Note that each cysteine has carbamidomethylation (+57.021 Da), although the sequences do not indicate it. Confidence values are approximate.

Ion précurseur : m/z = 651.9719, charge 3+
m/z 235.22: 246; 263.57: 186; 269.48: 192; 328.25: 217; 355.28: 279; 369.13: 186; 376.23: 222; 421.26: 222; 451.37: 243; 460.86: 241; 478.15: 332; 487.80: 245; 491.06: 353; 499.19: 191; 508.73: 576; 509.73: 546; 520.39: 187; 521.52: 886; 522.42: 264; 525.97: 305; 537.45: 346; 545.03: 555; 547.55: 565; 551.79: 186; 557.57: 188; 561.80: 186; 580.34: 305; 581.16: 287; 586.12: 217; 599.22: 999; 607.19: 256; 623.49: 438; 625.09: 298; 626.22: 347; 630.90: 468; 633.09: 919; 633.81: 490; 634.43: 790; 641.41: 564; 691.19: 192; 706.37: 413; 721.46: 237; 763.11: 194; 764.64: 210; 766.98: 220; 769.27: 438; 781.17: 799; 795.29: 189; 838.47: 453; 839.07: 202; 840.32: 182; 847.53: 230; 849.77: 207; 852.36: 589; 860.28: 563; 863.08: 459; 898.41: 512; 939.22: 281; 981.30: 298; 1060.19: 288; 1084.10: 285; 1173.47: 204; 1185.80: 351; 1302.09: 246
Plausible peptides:
- TQMALVESIEAQMDEMK (prob. 99%)
Modifications: none; Theoretical neutral mass: 1952.8893 Da; Bond coverage: 7 of 16; Organism: Akkermansia muciniphila; Observed mass: 1952.894 Da; Residues the ladder does not order: T1-Q2, M3-L5, V6-S8, Q12-E15, M16-K17
Peak assignments: 781.17 [y6], 852.36 [y7], 981.30 [y8], 491.06 [y8^2], 547.55 [y9^2], 863.08 [y15^2], 545.03 [b5], 860.28 [b8], 551.79 [b10^2], 1173.47 [b11], 839.07 [b15^2], 763.11 [y6-H2O], 626.22 [b6-H2O], 478.15 [b9-H2O^2]

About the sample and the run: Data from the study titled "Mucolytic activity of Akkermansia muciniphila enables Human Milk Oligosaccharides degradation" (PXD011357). Origin (species): Akkermansia muciniphila ATCC BAA-835. Sample conditions: strain: Muc T (ATCC BAA-835); material: cells; genotype: wild type; medium: basal medium with 0.5% purified mucin; time: 15 h. Digestion enzyme: trypsin. The spectra come from LTQ Orbitrap, and fragmentation was by CID. Expect fragment mass errors of up to 0.5 m/z.